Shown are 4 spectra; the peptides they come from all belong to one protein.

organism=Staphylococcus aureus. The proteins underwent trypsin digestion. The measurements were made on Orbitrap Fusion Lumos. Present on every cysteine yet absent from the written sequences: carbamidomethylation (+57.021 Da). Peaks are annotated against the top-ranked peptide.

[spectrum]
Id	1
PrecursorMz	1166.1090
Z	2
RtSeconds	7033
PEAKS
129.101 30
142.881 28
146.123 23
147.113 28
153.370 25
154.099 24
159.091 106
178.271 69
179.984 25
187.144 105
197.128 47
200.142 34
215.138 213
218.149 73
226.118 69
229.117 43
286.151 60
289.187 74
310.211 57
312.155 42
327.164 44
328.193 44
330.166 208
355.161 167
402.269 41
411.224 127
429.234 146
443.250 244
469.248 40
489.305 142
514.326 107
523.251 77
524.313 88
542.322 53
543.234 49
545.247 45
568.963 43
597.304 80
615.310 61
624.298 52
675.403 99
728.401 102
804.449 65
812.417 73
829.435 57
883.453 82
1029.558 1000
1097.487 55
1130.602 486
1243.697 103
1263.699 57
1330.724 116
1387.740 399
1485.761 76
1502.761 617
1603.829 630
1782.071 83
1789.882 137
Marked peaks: 129.10 = y1-H2O, 147.11 = y1, 159.09 = imm. W, 187.14 = a2, 197.13 = b2-H2O, 215.14 = b2, 218.15 = y2, 226.12 = int. PQ, 229.12 = int. LD, 289.19 = y3, 310.21 = b3-H2O, 312.16 = int. TLD-H2O, 327.16 = int. TPQ, 330.17 = int. TLD, 355.16 = int. PQE, 402.27 = y4, 429.23 = int. TLDV, 443.25 = b4, 489.31 = y5, 514.33 = a5, 524.31 = b5-H2O, 542.32 = b5, 675.40 = y7, 728.40 = b6, 804.45 = y8, 829.44 = b7, 1029.56 = y10, 1130.60 = y11, 1243.70 = y12, 1330.72 = y13, 1387.74 = y14, 1485.76 = y15-NH3, 1502.76 = y15, 1603.83 = y16, 1789.88 = y17
Interpretation: LTLDVWTN[+0.9840]GSITPQESVSLAAK
Est. probability: 98%

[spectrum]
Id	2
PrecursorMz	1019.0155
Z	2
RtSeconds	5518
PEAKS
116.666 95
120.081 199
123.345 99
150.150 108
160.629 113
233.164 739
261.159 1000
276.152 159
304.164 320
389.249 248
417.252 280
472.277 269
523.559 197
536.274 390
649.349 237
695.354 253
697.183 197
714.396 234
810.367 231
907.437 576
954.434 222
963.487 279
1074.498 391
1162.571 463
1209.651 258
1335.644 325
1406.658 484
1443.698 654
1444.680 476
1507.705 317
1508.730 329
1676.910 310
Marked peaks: 120.08 = imm. F, 233.16 = a2, 261.16 = b2, 276.15 = y2, 304.16 = int. FVG, 417.25 = b4, 472.28 = y4-CH4SO, 536.27 = y4, 649.35 = y5, 963.49 = y8, 1074.50 = y9-NH3, 1162.57 = y10, 1406.66 = y12, 1443.70 = y13-CH4SO, 1507.71 = y13
Interpretation: IFVGLTDEAQNAEIM[+15.9949]IEK
Est. probability: 99%

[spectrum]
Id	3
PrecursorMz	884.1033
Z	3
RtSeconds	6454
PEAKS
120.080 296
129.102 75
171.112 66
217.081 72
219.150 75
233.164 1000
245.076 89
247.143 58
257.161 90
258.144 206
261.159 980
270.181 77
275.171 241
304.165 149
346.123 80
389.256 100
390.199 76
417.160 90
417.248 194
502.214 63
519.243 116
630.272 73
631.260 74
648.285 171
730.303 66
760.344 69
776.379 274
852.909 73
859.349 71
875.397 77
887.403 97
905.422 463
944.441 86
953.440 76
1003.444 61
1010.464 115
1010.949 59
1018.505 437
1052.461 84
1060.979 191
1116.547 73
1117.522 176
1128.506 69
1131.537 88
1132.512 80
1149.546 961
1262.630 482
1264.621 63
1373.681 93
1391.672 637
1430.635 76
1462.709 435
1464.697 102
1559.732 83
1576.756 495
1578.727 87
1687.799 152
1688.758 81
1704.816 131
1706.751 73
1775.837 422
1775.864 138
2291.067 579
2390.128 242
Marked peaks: 120.08 = imm. F, 129.10 = y1-H2O, 171.11 = int. GL, 217.08 = int. TD, 219.15 = int. FV-CO, 233.16 = a2, 245.08 = int. DE, 247.14 = int. FV, 257.16 = y2-H2O, 258.14 = y2-NH3, 261.16 = b2, 270.18 = int. VGL, 275.17 = y2, 304.17 = int. FVG, 346.12 = int. TDE, 389.26 = a4, 390.20 = y3, 417.16 = int. TDEA, 417.25 = b4, 502.21 = y4-NH3, 519.24 = y4, 630.27 = y5-H2O, 631.26 = y5-NH3, 648.29 = y5, 776.38 = y6, 852.91 = y14++, 887.40 = y7-H2O, 905.42 = y7, 944.44 = y16-NH3++, 1010.46 = y17++, 1018.51 = y8, 1052.46 = y18-NH3++, 1060.98 = y18++, 1117.52 = y19++, 1131.54 = y9-H2O, 1132.51 = y9-NH3, 1149.55 = y9, 1262.63 = y10, 1391.67 = y11, 1462.71 = y12, 1559.73 = y13-NH3, 1576.76 = y13, 1687.80 = y14-NH3, 1704.82 = y14, 1775.84 = y15, 2291.07 = y20, 2390.13 = y21
Interpretation: IFVGLTDEAQNAEIMIEKEEDQK
Est. probability: 99%

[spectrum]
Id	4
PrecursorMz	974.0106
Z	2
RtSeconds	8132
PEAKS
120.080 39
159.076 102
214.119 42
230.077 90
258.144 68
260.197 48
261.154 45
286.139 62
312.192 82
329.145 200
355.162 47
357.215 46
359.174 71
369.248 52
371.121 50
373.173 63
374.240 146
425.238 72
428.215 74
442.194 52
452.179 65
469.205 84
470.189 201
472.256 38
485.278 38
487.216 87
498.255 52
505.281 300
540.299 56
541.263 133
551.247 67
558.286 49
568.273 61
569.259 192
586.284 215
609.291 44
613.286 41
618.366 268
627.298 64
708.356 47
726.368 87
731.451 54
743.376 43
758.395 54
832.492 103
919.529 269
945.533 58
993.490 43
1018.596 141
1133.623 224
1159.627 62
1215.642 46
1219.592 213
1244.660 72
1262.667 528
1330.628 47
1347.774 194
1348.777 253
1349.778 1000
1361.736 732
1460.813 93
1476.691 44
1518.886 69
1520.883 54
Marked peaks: 159.08 = b2, 214.12 = int. NV, 230.08 = int. DN, 258.14 = b3, 260.20 = y2, 286.14 = int. AVD, 329.15 = int. VDN, 355.16 = b4-H2O, 357.22 = y3-NH3, 359.17 = int. IMN, 373.17 = b4, 374.24 = y3, 428.22 = int. VDNV, 469.21 = b5-H2O, 470.19 = b5-NH3, 472.26 = int. IIMN, 487.22 = b5, 505.28 = y4, 558.29 = a6, 568.27 = b6-H2O, 569.26 = b6-NH3, 586.28 = b6, 618.37 = y5, 731.45 = y6, 832.49 = y7, 919.53 = y8, 1018.60 = y9, 1133.62 = y10, 1244.66 = y11-H2O, 1262.67 = y11, 1361.74 = y12, 1460.81 = y13
Interpretation: SAVDNVVEDVSTIIMNIK
Est. probability: 99%

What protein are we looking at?
DNA-directed RNA polymerase subunit alpha (rpoA, P66705).

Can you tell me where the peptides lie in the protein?
SAVDNVVEDVSTIIMNIK (66-83), LTLDVWTNGSITPQESVSLAAK (194-215), IFVGLTDEAQNAEIMIEK (223-240), IFVGLTDEAQNAEIMIEKEEDQK (223-245).

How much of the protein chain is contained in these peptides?
63 out of 314 residues (20%).